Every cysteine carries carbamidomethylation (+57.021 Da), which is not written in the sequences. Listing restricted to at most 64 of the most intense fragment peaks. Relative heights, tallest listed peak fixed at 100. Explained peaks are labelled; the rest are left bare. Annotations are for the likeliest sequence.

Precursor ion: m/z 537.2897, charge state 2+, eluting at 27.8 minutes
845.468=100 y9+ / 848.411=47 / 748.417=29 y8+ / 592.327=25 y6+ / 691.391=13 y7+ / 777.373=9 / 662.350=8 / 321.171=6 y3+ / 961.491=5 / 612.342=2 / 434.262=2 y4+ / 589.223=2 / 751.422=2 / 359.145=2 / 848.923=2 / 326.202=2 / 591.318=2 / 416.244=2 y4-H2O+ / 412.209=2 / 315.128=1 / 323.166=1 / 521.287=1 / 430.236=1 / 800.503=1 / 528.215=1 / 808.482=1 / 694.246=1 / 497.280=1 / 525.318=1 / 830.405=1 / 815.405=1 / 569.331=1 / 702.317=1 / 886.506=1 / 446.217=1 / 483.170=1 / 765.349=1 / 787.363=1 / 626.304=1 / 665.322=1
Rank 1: DLPGVSALSSK
Reliability: 99%
Lower-ranked matches: nothing close
Elemental formula: C46H80N12O17; Calculated mass: 1072.5764 Da; Matched intensity: 62%; Species: Periconia digitata; Order not fixed by the main ion series: D1-L2, S6-A7, S9-K11

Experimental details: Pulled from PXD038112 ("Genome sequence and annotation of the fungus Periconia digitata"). The sample was obtained from Periconia digitata. Conditions of this sample: strain: Y3 (CNCM I-4278); material: mycelium. Protease for the digest: trypsin. The mass spectrometer used for acquisition was timsTOF Pro.